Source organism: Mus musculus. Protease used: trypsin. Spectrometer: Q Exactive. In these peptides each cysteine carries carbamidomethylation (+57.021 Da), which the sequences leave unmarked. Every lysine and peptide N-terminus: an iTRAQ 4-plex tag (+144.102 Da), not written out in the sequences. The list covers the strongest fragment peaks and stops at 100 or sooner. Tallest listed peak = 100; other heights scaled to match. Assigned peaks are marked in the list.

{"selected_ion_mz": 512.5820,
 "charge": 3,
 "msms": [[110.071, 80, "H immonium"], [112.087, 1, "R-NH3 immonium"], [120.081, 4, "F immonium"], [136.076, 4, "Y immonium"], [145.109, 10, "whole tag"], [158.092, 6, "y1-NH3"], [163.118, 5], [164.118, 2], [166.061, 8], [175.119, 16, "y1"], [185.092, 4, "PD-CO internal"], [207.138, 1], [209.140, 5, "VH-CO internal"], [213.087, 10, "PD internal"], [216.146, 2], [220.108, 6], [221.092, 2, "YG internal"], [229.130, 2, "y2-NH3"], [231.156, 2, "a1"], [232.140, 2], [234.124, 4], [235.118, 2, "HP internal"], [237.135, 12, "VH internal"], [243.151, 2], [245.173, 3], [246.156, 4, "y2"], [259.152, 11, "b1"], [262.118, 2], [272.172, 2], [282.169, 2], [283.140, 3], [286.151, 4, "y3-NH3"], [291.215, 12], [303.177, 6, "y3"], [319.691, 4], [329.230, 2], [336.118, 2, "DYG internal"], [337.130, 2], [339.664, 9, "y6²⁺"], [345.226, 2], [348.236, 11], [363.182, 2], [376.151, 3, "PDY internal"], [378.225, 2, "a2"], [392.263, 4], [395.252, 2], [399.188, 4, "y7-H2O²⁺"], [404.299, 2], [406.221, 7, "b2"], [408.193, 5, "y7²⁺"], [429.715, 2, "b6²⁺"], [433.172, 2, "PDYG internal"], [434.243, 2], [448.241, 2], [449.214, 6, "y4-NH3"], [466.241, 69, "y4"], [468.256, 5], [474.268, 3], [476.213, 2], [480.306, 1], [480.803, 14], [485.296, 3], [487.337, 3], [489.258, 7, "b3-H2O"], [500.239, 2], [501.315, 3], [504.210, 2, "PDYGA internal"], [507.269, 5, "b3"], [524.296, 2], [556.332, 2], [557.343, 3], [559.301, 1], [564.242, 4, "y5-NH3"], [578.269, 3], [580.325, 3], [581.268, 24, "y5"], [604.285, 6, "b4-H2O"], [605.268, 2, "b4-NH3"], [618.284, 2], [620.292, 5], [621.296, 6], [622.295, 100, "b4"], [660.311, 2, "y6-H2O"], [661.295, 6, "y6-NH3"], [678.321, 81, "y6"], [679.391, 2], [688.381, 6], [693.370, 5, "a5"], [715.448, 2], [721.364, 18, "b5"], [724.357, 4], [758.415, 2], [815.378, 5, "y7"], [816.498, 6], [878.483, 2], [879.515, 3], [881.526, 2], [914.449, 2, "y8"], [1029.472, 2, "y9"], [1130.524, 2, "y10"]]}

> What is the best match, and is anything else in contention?
* NFTDVHPDYGAR | 99%

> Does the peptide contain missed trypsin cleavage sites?
The peptide contains none.